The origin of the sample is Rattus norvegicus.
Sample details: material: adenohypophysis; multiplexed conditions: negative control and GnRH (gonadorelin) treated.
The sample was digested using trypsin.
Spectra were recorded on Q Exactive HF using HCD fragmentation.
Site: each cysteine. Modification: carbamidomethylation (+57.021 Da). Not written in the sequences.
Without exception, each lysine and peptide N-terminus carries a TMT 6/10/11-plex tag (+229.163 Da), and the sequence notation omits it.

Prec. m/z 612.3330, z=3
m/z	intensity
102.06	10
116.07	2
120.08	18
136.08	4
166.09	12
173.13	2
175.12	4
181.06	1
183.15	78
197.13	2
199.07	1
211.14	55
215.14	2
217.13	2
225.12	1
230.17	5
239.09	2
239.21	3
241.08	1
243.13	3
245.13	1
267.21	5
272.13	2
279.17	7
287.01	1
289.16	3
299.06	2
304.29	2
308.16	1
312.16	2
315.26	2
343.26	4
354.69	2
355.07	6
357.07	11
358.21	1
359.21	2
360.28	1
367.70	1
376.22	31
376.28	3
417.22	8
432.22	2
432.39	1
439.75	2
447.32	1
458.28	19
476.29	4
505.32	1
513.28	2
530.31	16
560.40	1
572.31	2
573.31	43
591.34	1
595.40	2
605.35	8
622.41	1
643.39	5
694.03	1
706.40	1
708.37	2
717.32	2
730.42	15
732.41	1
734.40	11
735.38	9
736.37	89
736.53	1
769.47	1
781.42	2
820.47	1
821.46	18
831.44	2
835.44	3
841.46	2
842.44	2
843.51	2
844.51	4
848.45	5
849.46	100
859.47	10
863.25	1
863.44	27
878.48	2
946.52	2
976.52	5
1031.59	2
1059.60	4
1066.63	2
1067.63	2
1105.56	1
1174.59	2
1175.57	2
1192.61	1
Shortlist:
* EVFEEIESILQNR: 99%
Elemental formula: C78[13C]4H132N19[15N]O27
Theoretical neutral mass: 1833.9675 Da
Precursor error: +5.2 ppm
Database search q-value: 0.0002
Protein: Secernin 3 (Scrn3, A0A0G2K189)
Organism: Rattus norvegicus
Observed mass: 1833.977 Da
Order taken from the database: none
Identified fragments:
y1 175.12
y2 289.16
y3 417.22
y4 530.31
y5 643.39
y6 730.42
y7 859.47
b1 359.21
b2 458.28
b3 605.35
b4 734.40
b5 863.44
b6 976.52
b7 1105.56
y2-NH3 272.13
y4-NH3 513.28
y7-H2O 841.46
y7-NH3 842.44
b8-H2O 1174.59
a4 706.40
a5 835.44
imm(E) 102.06
imm(F) 120.08
intact tag 230.17